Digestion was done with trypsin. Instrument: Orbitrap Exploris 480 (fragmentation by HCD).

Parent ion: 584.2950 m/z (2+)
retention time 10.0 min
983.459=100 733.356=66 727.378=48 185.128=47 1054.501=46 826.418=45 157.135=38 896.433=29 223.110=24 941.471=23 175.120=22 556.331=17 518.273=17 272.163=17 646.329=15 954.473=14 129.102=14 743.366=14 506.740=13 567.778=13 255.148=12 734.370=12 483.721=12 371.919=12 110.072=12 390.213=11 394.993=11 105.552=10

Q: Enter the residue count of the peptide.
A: Number of residues: 10.

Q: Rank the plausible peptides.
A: IASYSQQSQR (99%)

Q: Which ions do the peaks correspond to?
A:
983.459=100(y(8)) 733.356=66(y(6)) 727.378=48(unassigned) 185.128=47(b(2)) 1054.501=46(y(9)) 826.418=45(unassigned) 157.135=38(a(2)) 896.433=29(y(7)) 223.110=24(unassigned) 941.471=23(unassigned) 175.120=22(y(1)) 556.331=17(unassigned) 518.273=17(y(4)) 272.163=17(b(3)) 646.329=15(y(5)) 954.473=14(unassigned) 129.102=14(unassigned) 743.366=14(unassigned) 506.740=13(unassigned) 567.778=13(unassigned) 255.148=12(unassigned) 734.370=12(unassigned) 483.721=12(y(8)-NH3++) 371.919=12(unassigned) 110.072=12(unassigned) 390.213=11(y(3)) 394.993=11(unassigned) 105.552=10(unassigned)